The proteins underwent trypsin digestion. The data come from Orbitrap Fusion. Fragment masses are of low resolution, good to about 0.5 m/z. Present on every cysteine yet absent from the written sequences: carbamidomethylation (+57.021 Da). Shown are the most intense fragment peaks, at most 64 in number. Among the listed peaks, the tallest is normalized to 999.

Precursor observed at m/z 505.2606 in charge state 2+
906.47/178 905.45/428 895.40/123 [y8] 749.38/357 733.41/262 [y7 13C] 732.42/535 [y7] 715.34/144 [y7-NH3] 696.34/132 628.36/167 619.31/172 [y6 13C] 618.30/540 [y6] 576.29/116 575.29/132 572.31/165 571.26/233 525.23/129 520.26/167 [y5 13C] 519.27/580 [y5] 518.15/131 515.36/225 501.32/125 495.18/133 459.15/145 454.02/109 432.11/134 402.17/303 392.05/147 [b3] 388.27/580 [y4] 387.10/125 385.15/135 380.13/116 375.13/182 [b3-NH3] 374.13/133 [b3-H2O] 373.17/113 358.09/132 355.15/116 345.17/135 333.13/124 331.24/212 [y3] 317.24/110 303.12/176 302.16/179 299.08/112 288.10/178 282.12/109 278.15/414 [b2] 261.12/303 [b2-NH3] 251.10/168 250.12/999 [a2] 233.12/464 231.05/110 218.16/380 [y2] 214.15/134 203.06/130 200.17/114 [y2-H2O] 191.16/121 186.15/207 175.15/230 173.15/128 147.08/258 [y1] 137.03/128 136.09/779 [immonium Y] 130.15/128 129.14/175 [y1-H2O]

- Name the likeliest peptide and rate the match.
  - NYNVMGIAK | 99%